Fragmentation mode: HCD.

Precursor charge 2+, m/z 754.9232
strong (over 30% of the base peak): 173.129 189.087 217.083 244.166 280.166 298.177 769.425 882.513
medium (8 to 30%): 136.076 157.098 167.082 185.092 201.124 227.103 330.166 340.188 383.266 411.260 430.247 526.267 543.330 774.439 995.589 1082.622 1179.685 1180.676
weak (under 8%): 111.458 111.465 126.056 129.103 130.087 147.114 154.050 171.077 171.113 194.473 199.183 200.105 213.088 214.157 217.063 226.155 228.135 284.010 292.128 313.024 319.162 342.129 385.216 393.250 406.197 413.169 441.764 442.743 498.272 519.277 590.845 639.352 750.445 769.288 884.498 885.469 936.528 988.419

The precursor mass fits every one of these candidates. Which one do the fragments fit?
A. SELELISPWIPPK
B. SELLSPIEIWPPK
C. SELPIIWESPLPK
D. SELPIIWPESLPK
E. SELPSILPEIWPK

Pick E, SELPSILPEIWPK. Ion matches (b and y): 5 for A, 9 for B, 6 for C, 7 for D and 13 for E.

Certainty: secure
Peaks accounted for: y1 147.114 | y2 244.166 | y3 430.247 | y4 543.330 | y6 769.425 | y6^2 385.216 | y7 882.513 | y7^2 441.764 | y8 995.589 | y9 1082.622 | y10 1179.685 | b2 217.083 | b3 330.166 | y1-H2O 129.103 | y1-NH3 130.087 | y2-H2O 226.155 | a2 189.087 | PS-CO internal 157.098 | PS-H2O internal 167.082 | SI-CO internal 173.129 | PS internal 185.092 | SI internal 201.124 | PE internal 227.103 | LPS-H2O internal 280.166 | LPS internal 298.177 | ELP internal 340.188 | LPSI internal 411.260 | PEIW internal 526.267